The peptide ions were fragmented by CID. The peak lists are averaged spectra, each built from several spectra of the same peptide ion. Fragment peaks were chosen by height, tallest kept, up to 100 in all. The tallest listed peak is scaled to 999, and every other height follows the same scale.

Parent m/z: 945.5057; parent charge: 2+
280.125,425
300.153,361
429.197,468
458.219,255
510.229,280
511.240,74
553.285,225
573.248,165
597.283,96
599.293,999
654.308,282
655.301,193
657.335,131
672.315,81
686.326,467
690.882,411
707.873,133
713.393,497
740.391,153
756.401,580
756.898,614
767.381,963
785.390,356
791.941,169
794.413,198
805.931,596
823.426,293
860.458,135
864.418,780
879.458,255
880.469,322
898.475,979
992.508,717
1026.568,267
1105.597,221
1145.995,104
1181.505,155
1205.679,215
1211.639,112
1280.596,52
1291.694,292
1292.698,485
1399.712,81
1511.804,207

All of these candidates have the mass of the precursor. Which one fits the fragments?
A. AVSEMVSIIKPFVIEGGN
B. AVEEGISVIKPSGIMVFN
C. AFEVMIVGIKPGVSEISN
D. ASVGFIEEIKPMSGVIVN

AVEEGISVIKPSGIMVFN, choice B.

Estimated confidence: 99%
Matched peaks:
m/z 280.125: y2
m/z 300.153: b3
m/z 429.197: b4
m/z 510.229: y4
m/z 511.240: y4 iso1
m/z 599.293: b6
m/z 686.326: b7
m/z 690.882: b14 2+
m/z 756.401: b15 2+
m/z 756.898: b15 2+ iso1
m/z 767.381: y7
m/z 785.390: b8
m/z 805.931: b16 2+
m/z 860.458: y16 2+
m/z 864.418: y8
m/z 879.458: b17 2+
m/z 880.469: b9-H2O
m/z 898.475: b9
m/z 992.508: y9
m/z 1026.568: b10
m/z 1105.597: y10
m/z 1291.694: y12
m/z 1511.804: b15